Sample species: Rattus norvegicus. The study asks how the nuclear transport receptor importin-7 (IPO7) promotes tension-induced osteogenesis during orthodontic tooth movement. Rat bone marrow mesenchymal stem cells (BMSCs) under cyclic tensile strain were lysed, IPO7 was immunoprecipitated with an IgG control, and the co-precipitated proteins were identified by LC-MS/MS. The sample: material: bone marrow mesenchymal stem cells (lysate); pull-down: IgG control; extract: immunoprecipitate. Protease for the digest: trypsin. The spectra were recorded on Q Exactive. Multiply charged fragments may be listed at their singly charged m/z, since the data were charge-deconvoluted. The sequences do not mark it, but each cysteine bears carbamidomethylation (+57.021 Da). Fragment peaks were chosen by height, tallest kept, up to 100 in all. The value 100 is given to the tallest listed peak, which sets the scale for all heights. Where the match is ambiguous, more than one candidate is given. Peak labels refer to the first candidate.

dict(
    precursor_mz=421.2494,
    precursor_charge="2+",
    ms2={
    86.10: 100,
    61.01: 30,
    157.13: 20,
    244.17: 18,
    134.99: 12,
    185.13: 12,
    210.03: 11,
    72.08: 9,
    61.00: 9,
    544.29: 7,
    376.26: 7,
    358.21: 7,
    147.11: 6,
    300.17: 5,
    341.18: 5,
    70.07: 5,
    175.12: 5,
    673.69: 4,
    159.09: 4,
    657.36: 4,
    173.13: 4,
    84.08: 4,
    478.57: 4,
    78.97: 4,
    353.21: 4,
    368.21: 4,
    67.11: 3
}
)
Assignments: 147.11 [y1] | 244.17 [y2] | 358.21 [y3] | 544.29 [y4] | 185.13 [b2] | 341.18 [y3-NH3] | 157.13 [a2] | 300.17 [int(LW)] | 70.07 [immonium P] | 84.08 [immonium K-NH3] | 86.10 [immonium L/I] | 159.09 [immonium W]
Top candidate: LALWNPK (0.99)
Molecular formula: C41H64N10O9; Bond coverage: 5 of 6; Species: Rattus norvegicus; Termini: one end was not made by the enzyme; Order not fixed by the main ion series: L1-A2